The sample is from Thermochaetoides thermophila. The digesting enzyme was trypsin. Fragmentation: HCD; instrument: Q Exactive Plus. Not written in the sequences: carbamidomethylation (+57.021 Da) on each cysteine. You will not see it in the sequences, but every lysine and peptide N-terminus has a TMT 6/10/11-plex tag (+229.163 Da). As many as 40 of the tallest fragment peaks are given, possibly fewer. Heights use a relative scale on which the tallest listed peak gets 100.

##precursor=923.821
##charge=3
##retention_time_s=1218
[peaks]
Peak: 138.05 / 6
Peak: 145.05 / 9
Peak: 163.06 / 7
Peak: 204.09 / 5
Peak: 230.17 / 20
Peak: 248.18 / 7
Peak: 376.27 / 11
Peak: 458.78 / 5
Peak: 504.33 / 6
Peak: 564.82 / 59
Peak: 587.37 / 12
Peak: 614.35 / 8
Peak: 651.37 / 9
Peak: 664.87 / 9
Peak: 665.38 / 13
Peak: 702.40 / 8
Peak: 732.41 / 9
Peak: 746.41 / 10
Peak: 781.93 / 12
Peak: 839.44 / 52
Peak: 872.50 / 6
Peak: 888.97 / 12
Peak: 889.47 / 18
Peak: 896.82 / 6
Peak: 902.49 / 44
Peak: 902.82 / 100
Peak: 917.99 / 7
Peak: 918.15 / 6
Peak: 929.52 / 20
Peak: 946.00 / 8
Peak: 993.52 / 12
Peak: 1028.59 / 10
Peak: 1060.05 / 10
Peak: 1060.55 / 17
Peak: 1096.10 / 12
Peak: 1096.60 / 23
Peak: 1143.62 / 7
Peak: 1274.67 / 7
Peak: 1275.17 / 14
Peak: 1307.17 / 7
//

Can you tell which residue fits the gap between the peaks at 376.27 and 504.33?
A difference of 128.06 is observed; it matches glutamine (Q), residue mass 128.06.

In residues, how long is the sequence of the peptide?
The peptide has 19 residues.

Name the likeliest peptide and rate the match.
AEEKPDVTYADVGGLDM(ox)QK
Confidence in the match: very high

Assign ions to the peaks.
{"902.82": "p-CH4SO³⁺+i", "564.82": "b6²⁺", "839.44": "b11²⁺", "902.49": "p-CH4SO³⁺", "929.52": "y7-CH4SO", "230.17": "cleaved tag", "889.47": "b12²⁺+i", "1060.55": "b16²⁺+i", "665.38": "b8²⁺+i", "993.52": "y7", "781.93": "b10²⁺", "587.37": "y3-CH4SO", "888.97": "b12²⁺", "376.27": "y1", "746.41": "b9²⁺", "1028.59": "y8-CH4SO", "1060.05": "b16²⁺", "664.87": "b8²⁺", "651.37": "y3", "946.00": "b14²⁺", "614.35": "b7²⁺", "702.40": "y4-CH4SO", "1143.62": "y9-CH4SO", "918.15": "p-NH3³⁺", "504.33": "y2", "872.50": "y6-CH4SO", "458.78": "b4²⁺"}

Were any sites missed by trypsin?
No site was missed.